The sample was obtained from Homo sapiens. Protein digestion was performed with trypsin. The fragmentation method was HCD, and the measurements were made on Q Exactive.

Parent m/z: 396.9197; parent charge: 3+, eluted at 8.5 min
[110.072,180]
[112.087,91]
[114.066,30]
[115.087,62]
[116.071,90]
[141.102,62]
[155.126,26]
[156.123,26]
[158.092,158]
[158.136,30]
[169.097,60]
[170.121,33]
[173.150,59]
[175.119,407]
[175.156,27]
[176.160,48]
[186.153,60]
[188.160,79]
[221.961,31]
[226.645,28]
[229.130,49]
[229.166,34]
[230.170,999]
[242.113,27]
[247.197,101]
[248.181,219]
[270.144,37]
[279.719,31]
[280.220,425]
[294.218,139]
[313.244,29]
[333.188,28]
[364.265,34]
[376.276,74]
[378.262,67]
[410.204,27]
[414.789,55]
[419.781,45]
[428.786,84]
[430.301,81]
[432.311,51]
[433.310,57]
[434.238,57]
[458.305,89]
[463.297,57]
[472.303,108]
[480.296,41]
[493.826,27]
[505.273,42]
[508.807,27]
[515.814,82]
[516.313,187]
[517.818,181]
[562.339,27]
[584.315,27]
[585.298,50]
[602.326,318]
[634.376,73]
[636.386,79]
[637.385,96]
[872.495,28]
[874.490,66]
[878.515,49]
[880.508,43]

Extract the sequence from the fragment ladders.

The neutral mass calculated from the precursor m/z 396.9197 and charge 3+ is 1187.737 Da.

The y ladder begins at 19.018 (water plus a proton) and is read from the C-terminus:
y1 175.119: +156.101 = R
y3 333.188: +158.069 = perhaps A + S, or G + T (order unknown)
y4 434.238: +101.050 = T
y5 505.273: +71.035 = A
y6 602.326: +97.053 = P
Subtract the last y ion from the whole peptide (MH+): 586.42 = K(+229.16) with the terminal +229.16

Together the steps give (+229.16)-K(+229.16)PAT<gap 158.069>R, with each open stretch written as its mass.

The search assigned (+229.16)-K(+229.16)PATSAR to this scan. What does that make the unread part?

SA weighs 158.069, for the gap of 158.069.
Whole peptide: calculated 1187.739 Da, measured 1187.737.

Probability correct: 0.99
Matched peaks:
* 175.119 = y1+
* 333.188 = y3+
* 434.238 = y4+
* 505.273 = y5+
* 169.097 = y5+++
* 602.326 = y6+
* 294.218 = b1++
* 378.262 = b3++
* 428.786 = b4++
* 472.303 = b5++
* 158.092 = y1-NH3+
* 229.130 = y2-NH3+
* 584.315 = y6-H2O+
* 585.298 = y6-NH3+
* 419.781 = b4-H2O++
* 463.297 = b5-H2O++
* 270.144 = int PAT
* 112.087 = Imm-R-NH3
* 230.170 = tag ion